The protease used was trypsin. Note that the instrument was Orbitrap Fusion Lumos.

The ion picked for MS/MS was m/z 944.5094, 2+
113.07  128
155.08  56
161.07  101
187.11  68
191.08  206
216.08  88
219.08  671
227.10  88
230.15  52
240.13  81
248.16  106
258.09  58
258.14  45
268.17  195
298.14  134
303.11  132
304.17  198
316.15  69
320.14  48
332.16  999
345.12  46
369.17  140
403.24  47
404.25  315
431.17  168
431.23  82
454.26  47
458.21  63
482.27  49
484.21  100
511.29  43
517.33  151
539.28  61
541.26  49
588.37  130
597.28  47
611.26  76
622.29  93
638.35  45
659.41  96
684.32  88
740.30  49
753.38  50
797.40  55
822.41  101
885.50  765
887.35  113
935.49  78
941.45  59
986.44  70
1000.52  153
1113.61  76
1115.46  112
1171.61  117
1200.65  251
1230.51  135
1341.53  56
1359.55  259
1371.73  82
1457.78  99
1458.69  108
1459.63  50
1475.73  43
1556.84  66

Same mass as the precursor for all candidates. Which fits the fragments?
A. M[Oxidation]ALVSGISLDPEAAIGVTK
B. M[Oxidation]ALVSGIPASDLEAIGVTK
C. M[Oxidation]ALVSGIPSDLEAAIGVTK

Best fit: A
Matching the b and y ions to the spectrum gives 14 for A, 11 for B and 11 for C.

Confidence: 99%
Annotation: [(248.16, "y2"), (404.25, "y4"), (517.33, "y5"), (588.37, "y6"), (659.41, "y7"), (885.50, "y9"), (1000.52, "y10"), (1113.61, "y11"), (1200.65, "y12"), (1457.78, "y15"), (1556.84, "y16"), (219.08, "b2"), (332.16, "b3"), (431.23, "b4"), (230.15, "y2-H2O"), (155.08, "b2-CH4SO"), (268.17, "b3-CH4SO"), (454.26, "b5-CH4SO"), (511.29, "b6-CH4SO"), (191.08, "a2"), (304.17, "a3"), (403.24, "a4"), (187.11, "int(VS)"), (227.10, "int(PE)"), (240.13, "int(SGI-H2O)"), (258.14, "int(SGI)"), (298.14, "int(PEA)"), (316.15, "int(SLD)"), (369.17, "int(PEAA)")]